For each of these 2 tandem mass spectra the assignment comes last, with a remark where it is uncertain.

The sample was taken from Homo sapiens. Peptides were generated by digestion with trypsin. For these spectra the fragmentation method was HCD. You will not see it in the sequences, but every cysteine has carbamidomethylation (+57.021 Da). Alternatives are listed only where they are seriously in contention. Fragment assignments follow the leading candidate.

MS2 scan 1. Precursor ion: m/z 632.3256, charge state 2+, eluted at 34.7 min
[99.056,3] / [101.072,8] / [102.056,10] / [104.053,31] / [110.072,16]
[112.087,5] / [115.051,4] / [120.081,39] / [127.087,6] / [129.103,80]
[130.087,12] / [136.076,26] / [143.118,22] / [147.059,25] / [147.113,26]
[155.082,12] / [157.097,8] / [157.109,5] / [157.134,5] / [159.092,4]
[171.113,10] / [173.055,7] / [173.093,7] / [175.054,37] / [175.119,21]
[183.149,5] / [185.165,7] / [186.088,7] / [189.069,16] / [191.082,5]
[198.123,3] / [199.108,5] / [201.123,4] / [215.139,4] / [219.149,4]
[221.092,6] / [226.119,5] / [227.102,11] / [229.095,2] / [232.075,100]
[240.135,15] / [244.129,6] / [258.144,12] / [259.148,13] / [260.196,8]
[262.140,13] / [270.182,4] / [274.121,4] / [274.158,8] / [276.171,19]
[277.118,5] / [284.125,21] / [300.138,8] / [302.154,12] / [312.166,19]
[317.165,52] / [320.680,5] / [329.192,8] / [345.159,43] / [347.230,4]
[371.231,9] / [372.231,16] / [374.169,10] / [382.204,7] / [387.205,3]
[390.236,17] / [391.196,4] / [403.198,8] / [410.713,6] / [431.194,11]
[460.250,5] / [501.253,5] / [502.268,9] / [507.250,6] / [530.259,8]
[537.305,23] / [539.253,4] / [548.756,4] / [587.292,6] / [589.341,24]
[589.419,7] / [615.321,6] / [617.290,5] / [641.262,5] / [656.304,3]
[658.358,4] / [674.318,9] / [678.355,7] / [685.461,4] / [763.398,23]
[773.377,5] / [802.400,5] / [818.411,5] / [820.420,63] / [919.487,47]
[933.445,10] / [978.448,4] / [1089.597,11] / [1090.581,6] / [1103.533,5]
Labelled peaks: 147.113 y1 +K, 262.140 y2 +D, 390.236 y3 +K, 537.305 y4 +F, 763.398 y6 +PE, 382.204 y6++, 820.420 y7 +G, 410.713 y7++, 919.487 y8 +V, 460.250 y8++, 1089.597 y10 +GI, 175.054 b1 +[+43.0058]-M, 232.075 b2 +G, 345.159 b3 +I, 501.253 b5 +VG, 129.103 y1-H2O, 130.087 y1-NH3, 244.129 y2-H2O, 147.059 a1, 317.165 a3, 127.087 internal GP-CO, 143.118 internal GI-CO, 155.082 internal GP, 157.097 internal VG, 171.113 internal GI, 199.108 internal PE-CO, 227.102 internal PE, 270.182 internal GIV, 276.171 internal FK, 277.118 internal EF, 284.125 internal GPE, 374.169 internal PEF, 391.196 internal FKD, 431.194 internal GPEF, 502.268 internal PEFK, 617.290 internal PEFKD, 102.056 E immonium, 104.053 M immonium, 120.081 F immonium
Rank 1: [+43.0058]-MGIVGPEFKDK, probability 99%
Formula: C56H90N14O17S; Calculated mass: 1262.6329 Da; Protein match: Plectin (PLEC, Q15149); Position in protein: 4130-4140; Species: Homo sapiens

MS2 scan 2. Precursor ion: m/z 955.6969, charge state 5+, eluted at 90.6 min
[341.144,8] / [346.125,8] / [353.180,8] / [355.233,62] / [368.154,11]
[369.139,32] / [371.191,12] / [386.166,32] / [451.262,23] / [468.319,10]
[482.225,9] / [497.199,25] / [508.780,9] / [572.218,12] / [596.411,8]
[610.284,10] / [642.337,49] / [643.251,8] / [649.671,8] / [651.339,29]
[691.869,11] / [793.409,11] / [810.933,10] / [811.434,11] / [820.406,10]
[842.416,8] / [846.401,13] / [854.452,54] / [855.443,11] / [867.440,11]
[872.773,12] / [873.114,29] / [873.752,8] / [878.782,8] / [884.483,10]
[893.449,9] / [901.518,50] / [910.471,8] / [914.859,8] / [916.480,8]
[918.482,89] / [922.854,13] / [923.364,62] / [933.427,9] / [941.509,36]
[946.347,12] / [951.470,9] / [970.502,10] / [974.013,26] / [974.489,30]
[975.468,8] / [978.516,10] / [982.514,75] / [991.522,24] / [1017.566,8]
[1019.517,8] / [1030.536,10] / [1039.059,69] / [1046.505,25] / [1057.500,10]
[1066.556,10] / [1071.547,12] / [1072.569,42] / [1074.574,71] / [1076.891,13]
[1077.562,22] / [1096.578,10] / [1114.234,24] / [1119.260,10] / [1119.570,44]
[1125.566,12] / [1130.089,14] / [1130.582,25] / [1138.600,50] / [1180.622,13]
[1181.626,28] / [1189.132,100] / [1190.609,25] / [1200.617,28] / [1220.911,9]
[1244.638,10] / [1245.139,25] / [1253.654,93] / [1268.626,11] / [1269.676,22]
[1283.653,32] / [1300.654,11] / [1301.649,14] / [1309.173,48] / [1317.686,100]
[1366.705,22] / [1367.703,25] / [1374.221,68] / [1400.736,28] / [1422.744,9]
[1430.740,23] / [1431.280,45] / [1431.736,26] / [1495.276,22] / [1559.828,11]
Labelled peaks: 901.518 y7, 451.262 y7++, 508.780 y8++ +D, 810.933 y13++, 854.452 y14++ +S, 918.482 y15++ +Q, 982.514 y16++ +Q, 1039.059 y17++ +L, 1074.574 y18++ +A, 1138.600 y19++ +Q, 1189.132 y20++ +T, 1253.654 y21++ +E, 1317.686 y22++ +Q, 878.782 y22+++, 1374.221 y23++ +L, 916.480 y23+++, 1430.740 y24++ +L, 1495.276 y25++ +Q[+0.9840], 1559.828 y26++ +E, 1125.566 y28+++ +QQ, 355.233 b3 +LLQ, 468.319 b4 +L, 596.411 b5 +K, 1072.569 b9, 1200.617 b10 +Q, 651.339 b11++ +T, 1400.736 b12 +V, 893.449 b15++ +QQE, 884.483 y7-NH3, 974.013 y16-NH3++, 1030.536 y17-NH3++, 1130.089 y19-NH3++, 1180.622 y20-NH3++, 1244.638 y21-H2O++, 1245.139 y21-NH3++, 1309.173 y22-NH3++, 1283.653 b11-H2O, 642.337 b11-H2O++, 691.869 b12-H2O++, 820.406 b14-NH3++, 1190.609 b20-H2O++, 346.125 internal SEE, 353.180 internal LQE-H2O, 368.154 internal QQE-H2O, 371.191 internal LQE, 386.166 internal QQE, 811.434 y13++ iso1, 1130.582 y19-NH3++ iso1
Rank 1: LLQLKSEEMQTVQQEQ[+0.9840]LLQETQALQQSFLSEKDSLLQRER, probability 50%; else LLQLKSEEMQTVQQEQLLQETQALQQSFLSEKDSLLQRER via the M+1 peak, probability 35%; else LLQLKSEEMQTVQQ[+0.9840]EQLLQETQALQQSFLSEKDSLLQRER, probability 5%; else LLQLKSEEMQTVQ[+0.9840]QEQLLQETQALQQSFLSEKDSLLQRER, probability 5%
Protein match: Plectin (PLEC, Q15149); Position in protein: 2605-2644; Species: Homo sapiens